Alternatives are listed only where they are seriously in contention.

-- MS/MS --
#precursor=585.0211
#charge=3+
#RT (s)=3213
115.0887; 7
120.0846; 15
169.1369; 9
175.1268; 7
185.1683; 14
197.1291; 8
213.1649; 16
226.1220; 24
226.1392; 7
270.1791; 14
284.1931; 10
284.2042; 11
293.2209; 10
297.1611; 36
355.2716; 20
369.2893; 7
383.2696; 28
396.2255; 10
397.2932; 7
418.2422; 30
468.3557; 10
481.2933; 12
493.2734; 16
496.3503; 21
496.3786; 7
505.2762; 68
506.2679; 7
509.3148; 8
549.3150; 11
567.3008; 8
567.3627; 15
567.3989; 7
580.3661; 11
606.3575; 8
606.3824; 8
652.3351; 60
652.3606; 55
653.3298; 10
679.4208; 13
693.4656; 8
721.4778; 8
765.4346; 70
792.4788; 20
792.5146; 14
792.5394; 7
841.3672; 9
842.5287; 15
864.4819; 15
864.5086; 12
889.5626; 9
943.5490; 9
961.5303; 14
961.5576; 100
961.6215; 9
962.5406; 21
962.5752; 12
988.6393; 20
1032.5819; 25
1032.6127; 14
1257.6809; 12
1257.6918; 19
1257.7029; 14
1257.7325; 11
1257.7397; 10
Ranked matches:
#1 VLGIIPQAPVLFSGSVR | very high, 99%
PTMs: none; Precursor error: +6.7 ppm; Matched intensity: 65%; Backbone bonds with an ion: 12 of 16; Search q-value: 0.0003; Precursor neutral mass: 1752.041 Da
Marked peaks:
mz,ion
175.1268,y1
418.2422,y4
505.2762,y5
652.3351,y6
765.4346,y7
864.4819,y8
961.5576,y9
481.2933,y9 2+
1032.5819,y10
1257.6918,y12
213.1649,b2
270.1791,b3
383.2696,b4
496.3503,b5
721.4778,b7
792.5146,b8
889.5626,b9
988.6393,b10
943.5490,y9-H2O
185.1683,a2
355.2716,a4
468.3557,a5
693.4656,a7
169.1369,internal PV-CO
197.1291,internal PV
226.1220,internal PQ
284.2042,internal LGI
297.1611,internal PQA
396.2255,internal QAPV
120.0846,imm. F
653.3298,y6 13C
962.5752,y9 13C

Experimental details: Organisms in this study: Arabidopsis thaliana and Zea mays. The sample was digested using trypsin. Spectra were acquired on TripleTOF 5600.